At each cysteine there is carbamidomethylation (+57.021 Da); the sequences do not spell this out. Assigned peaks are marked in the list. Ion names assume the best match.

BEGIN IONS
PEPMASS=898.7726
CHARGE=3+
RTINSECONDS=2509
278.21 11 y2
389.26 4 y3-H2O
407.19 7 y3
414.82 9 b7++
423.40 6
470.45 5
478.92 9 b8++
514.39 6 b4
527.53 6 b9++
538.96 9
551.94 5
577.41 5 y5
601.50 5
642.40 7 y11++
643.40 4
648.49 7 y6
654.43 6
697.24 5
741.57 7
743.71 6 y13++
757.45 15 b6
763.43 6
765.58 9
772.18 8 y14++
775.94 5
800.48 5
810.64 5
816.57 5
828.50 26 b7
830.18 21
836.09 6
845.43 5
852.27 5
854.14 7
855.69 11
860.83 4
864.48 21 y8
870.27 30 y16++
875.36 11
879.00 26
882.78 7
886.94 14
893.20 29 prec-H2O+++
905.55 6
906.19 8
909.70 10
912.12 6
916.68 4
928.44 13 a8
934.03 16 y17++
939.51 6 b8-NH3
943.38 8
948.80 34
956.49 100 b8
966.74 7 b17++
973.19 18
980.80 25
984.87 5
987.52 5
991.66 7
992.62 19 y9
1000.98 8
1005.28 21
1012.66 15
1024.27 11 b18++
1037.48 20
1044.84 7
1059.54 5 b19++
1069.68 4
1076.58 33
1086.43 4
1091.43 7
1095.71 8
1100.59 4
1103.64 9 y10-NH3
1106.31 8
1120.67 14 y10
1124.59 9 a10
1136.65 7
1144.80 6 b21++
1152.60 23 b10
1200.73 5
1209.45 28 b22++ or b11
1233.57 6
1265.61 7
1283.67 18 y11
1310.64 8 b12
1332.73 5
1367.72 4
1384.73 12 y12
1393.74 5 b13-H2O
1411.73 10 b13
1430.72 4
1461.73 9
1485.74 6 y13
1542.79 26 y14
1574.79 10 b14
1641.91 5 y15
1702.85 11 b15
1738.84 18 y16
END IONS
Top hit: LREDENAQPVGTTYQKTDAAVEMK - 0.99
PTMs: none
Precursor mass error: -0.3 ppm
Matched intensity: 53%
Cleavages seen: 17 of 23
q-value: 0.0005
Observed mass: 2693.296 Da

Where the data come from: The material is from Pogona vitticeps. Peptides were produced with trypsin as the protease. Measurements were performed with Orbitrap Fusion Lumos as the instrument. MS2 resolution: low (0.5 m/z tolerance).